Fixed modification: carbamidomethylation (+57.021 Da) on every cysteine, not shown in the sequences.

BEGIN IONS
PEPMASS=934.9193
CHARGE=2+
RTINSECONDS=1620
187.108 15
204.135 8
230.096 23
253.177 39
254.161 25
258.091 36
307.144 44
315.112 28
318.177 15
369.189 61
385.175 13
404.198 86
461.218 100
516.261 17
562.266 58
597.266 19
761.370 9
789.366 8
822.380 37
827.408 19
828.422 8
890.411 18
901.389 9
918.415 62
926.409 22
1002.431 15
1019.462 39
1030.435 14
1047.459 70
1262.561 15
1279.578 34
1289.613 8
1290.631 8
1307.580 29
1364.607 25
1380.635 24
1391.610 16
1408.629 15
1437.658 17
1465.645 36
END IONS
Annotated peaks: -
Best match: unassigned

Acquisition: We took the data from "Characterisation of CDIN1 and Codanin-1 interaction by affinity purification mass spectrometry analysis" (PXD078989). Organism of origin: Homo sapiens. The sample: strain: HUDEP-2. Proteins were subjected to digestion with trypsin. Precursors were fragmented using HCD; instrument: Q Exactive.